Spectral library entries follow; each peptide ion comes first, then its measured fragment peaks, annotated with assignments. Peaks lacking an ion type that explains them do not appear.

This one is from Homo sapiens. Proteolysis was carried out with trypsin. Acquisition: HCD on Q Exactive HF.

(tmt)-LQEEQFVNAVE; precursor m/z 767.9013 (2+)
{788.401, 100} [y7-18]
{857.456, 65} [b5]
{120.081, 42} [imm. F]
{729.398, 28} [b4]
{1004.525, 28} [b6]
{600.356, 21} [b3]
{229.118, 15} [y2-18]
{471.313, 13} [b2]
{230.170, 12} [tag ion]
{829.462, 11} [a5]
{976.531, 9} [a6]
{343.254, 8} [b1]
{148.060, 6} [y1]
{285.156, 6} [internal VNA]
{247.129, 5} [y2]
{701.403, 5} [a4]
{1103.595, 4} [b7]
{572.361, 3} [a3]
{839.446, 3} [b5-18]
Est. probability: 99%

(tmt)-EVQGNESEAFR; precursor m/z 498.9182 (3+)
{359.212, 100} [b1]
{458.281, 81} [b2]
{175.119, 46} [y1]
{393.224, 41} [y3]
{609.299, 37} [y5]
{586.340, 35} [b3]
{120.081, 28} [imm. F]
{430.286, 26} [a2]
{331.218, 24} [a1]
{522.267, 23} [y4]
{230.170, 21} [tag ion]
{643.361, 21} [b4]
{305.161, 18} [y2-17]
{158.092, 17} [y1-17]
{322.187, 16} [y2]
{504.256, 15} [y4-18]
{191.118, 11} [internal AF-28]
{738.341, 11} [y6]
{757.404, 10} [b5]
{720.331, 9} [y6-18]
{217.082, 9} [internal ES]
{172.072, 9} [internal GN]
{440.271, 8} [b2-18]
{199.071, 8} [internal ES-18]
{189.087, 6} [internal ES-28]
{626.335, 6} [b4-17]
{288.119, 6} [internal SEA]
{219.113, 6} [internal AF]
{376.198, 6} [y3-17]
{558.345, 5} [a3]
{892.380, 5} [y8-17]
{729.409, 4} [a5]
{112.087, 4} [imm. R-17]
{909.406, 4} [y8]
{201.087, 4} [internal EA]
{740.376, 4} [b5-17]
{852.387, 3} [y7]
{591.288, 3} [y5-18]
Est. probability: 99%

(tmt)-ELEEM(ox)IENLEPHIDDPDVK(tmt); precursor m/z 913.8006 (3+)
{687.424, 100} [y4]
{110.072, 75} [imm. H]
{475.344, 66} [y2]
{376.275, 53} [y1]
{230.170, 52} [tag ion]
{813.418, 37} [b5-64]
{730.382, 34} [b4]
{877.416, 28} [b5]
{601.338, 20} [b3]
{1169.588, 20} [b8-64]
{917.477, 17} [y6]
{359.212, 16} [b1]
{926.502, 14} [b6-64]
{472.297, 13} [b2]
{1030.562, 12} [y7]
{1055.546, 12} [b7-64]
{802.450, 11} [y5]
{578.257, 10} [internal PHIDD]
{481.204, 10} [internal HIDD]
{1411.716, 8} [b10-64]
Est. probability: 99%

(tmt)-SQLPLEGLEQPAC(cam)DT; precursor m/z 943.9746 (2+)
{558.346, 100} [b3]
{445.261, 81} [b2]
{954.548, 51} [b7]
{276.065, 48} [internal C(cam)D]
{530.351, 43} [a3]
{329.128, 39} [internal PAC(cam)]
{230.170, 37} [tag ion]
{444.155, 37} [internal PAC(cam)D]
{897.526, 36} [b6]
{169.097, 36} [internal PA]
{133.043, 33} [imm. C(cam)]
{141.102, 29} [internal PA-28]
{563.213, 29} [y5]
{395.123, 27} [y3]
{768.484, 27} [b5]
{377.113, 26} [y3-18]
{1067.632, 18} [b8]
{232.075, 17} [internal AC(cam)]
{1196.674, 15} [b9]
{347.102, 15} [internal AC(cam)D]
{217.082, 14} [y2-18]
{317.201, 13} [b1]
{417.265, 13} [a2]
{397.208, 12} [internal PLEG]
{226.119, 12} [internal QP]
{740.488, 12} [a5]
{869.531, 12} [a6]
{655.400, 11} [b4]
{340.186, 11} [internal PLE]
{1039.636, 10} [a8]
{204.080, 9} [internal AC(cam)-28]
{673.261, 9} [y6-18]
{240.098, 9} [internal EQ-18]
{183.149, 8} [internal LP-28]
{211.144, 8} [internal LP]
{248.070, 7} [internal C(cam)D-28]
{300.155, 7} [internal LEG]
{427.250, 7} [b2-18]
{258.109, 6} [internal EQ]
Est. probability: 99%